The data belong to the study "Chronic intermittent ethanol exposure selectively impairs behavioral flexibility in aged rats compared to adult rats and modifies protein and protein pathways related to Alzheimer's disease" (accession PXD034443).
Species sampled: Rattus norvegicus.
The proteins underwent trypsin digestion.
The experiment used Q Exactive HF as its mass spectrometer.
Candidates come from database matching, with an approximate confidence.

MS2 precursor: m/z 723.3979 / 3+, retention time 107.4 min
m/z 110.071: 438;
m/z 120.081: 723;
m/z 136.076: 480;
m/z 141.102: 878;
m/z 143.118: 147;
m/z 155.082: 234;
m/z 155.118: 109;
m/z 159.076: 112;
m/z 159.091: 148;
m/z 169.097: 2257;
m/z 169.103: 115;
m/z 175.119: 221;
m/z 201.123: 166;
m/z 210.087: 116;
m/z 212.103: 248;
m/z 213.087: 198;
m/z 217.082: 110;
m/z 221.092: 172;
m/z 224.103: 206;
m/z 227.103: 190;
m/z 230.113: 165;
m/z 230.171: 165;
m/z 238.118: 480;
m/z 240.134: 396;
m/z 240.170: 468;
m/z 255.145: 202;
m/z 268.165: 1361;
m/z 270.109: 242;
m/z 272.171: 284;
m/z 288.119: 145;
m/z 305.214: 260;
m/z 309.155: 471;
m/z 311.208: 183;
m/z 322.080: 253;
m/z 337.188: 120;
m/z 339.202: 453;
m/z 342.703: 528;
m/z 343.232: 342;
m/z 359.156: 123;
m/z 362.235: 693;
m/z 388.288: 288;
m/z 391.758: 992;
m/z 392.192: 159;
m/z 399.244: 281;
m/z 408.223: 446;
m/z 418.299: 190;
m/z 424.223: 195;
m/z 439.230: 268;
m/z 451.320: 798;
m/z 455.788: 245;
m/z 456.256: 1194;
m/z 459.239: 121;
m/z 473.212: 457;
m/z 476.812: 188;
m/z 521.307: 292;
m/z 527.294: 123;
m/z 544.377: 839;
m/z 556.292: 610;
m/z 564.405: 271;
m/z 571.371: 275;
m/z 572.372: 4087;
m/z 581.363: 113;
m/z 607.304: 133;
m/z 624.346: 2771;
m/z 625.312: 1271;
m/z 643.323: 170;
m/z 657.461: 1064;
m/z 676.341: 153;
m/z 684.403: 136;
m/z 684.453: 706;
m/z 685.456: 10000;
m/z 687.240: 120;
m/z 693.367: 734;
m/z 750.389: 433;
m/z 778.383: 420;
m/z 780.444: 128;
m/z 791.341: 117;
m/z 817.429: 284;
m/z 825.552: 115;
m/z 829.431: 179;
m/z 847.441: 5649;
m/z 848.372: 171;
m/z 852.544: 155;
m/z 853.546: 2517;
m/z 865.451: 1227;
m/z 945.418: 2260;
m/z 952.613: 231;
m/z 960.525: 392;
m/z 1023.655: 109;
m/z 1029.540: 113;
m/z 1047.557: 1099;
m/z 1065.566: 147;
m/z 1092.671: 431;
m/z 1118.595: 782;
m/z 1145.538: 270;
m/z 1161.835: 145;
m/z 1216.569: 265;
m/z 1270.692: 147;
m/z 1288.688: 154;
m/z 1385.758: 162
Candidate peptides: {"[TMTpro]-GPIIPAVASLPGS[Phospho]PAPSPR": 0.99}
Precursor mass error: -0.4 ppm | Bonds covered: 14 of 18 | Stretches of unproven order: P2-I3, P5-A6, S9-L10, P16-S17
Identified fragments: 141.102: internal PA-CO; 155.082: internal PG; 159.076: internal AS; 169.097: internal PA; 175.119: y1; 201.123: internal SL; 255.145: y2-NH3; 268.165: internal PAV; 272.171: y2; 305.214: cleaved tag; 322.080: internal PGS[Phospho]; 339.202: internal PAVA; 362.235: b1; 424.223: y9-H3PO4²⁺; 439.230: y4-NH3; 456.256: y4; 473.212: y9²⁺; 527.294: y5; 544.377: a3; 572.372: b3; 624.346: y6; 657.461: a4; 685.456: b4; 693.367: y7-H3PO4; 750.389: y8-H3PO4; 791.341: y7; 825.552: a6; 847.441: y9-H3PO4; 848.372: y8; 853.546: b6; 945.418: y9; 952.613: b7; 960.525: y10-H3PO4; 1023.655: b8; 1047.557: y11-H3PO4; 1092.671: b9-H2O; 1118.595: y12-H3PO4; 1145.538: y11; 1216.569: y12; 1385.758: y15-H3PO4